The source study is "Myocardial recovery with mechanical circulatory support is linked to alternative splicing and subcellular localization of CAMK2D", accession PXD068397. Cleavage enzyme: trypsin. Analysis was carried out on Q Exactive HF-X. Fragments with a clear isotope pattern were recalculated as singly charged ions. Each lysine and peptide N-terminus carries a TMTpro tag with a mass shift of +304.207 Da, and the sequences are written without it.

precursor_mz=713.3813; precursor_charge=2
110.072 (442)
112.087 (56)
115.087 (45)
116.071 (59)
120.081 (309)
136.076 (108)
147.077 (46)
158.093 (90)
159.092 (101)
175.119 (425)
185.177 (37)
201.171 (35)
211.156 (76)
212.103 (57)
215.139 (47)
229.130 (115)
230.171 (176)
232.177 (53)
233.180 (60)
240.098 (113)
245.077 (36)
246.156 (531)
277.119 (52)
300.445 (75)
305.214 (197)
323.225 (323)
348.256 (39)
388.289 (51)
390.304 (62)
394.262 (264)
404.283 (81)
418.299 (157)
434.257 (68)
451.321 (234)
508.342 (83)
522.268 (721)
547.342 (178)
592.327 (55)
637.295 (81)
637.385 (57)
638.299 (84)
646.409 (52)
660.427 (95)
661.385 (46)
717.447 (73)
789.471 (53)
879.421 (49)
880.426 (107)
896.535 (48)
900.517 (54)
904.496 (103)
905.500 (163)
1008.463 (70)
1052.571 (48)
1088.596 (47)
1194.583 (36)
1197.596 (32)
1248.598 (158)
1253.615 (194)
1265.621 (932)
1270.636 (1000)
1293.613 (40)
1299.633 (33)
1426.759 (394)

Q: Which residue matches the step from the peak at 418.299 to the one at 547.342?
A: Between the peaks lies a gap of 129.043, matching glutamine (Q) with deamidation, for which the residue mass is 129.043.

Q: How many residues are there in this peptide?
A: A total of 9 residues.

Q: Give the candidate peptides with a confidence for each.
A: {"LQ(deam)IEDFEAR": 0.99}

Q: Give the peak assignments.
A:
R-NH3 immonium: 112.09
F immonium: 120.08
y1-NH3: 158.09
y1: 175.12
y2-NH3: 229.13
y2: 246.16
tag ion: 305.21
a1: 390.30
b1: 418.30
y4: 522.27
b2: 547.34
y5: 637.30
b3: 660.43
b4: 789.47
y7: 879.42
b5: 904.50
y8: 1008.46